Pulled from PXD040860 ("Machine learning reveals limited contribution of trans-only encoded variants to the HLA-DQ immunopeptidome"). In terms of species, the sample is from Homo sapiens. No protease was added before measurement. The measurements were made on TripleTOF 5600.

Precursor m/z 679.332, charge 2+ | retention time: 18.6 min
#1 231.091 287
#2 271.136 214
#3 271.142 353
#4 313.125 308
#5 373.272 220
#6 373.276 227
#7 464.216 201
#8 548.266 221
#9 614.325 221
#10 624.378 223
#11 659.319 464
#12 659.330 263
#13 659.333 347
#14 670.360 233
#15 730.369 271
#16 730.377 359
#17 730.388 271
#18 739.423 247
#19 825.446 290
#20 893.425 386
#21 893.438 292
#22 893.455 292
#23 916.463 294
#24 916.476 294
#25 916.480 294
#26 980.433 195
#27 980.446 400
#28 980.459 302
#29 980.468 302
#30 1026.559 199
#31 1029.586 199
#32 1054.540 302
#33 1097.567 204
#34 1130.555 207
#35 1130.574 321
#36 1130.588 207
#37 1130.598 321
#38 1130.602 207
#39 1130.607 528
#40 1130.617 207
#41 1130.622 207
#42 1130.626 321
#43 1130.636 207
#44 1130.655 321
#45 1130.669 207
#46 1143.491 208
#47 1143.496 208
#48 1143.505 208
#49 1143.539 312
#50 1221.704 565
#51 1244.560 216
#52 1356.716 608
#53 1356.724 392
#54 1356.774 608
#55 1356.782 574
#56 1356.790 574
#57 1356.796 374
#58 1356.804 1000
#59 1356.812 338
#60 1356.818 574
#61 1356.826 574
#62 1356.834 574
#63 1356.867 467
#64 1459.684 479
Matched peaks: 659.330 [y7], 730.369 [y8 +A], 893.425 [y9 +Y], 980.459 [y10 +S], 1143.539 [y11 +Y], 1244.560 [y12 +T], 1054.540 [b10]
Candidate: ITYSYAGARAPMG
ID confidence: high, 90%
Other candidates: -
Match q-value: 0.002 | Order not shown by the fragments: G7-A10, P11-G13